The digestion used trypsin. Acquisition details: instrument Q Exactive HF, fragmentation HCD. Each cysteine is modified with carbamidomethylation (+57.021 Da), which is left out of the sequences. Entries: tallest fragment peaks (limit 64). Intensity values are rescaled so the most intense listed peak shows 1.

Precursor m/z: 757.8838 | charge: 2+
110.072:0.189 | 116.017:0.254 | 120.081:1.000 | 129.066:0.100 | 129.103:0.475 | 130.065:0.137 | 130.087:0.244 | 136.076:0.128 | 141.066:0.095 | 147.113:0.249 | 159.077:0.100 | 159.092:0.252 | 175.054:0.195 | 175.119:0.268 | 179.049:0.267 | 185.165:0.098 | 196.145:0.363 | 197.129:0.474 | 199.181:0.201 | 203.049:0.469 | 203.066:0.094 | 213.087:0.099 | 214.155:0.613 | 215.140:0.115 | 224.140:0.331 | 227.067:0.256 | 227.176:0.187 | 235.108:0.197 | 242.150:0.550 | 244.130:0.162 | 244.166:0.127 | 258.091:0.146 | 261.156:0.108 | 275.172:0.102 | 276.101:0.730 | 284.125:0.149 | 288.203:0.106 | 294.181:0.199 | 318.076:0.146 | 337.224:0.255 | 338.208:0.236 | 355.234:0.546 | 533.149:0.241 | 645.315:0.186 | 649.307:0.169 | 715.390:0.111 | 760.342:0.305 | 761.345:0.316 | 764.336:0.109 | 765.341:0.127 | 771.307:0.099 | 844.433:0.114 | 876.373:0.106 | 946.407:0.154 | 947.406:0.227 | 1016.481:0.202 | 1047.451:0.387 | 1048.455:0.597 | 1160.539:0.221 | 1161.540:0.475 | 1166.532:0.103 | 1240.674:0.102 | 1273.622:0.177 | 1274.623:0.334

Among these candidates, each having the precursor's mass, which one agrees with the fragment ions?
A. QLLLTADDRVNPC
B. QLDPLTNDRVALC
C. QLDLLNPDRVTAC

A, QLLLTADDRVNPC.

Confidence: secure
Matched peaks: 179.049 -> y1; 214.155 -> a2; 224.140 -> b2-18; 242.150 -> b2; 258.091 -> y2-18; 276.101 -> y2; 337.224 -> b3-18; 338.208 -> b3-17; 355.234 -> b3; 645.315 -> y5; 760.342 -> y6; 946.407 -> y8; 1047.451 -> y9; 1160.539 -> y10; 1273.622 -> y11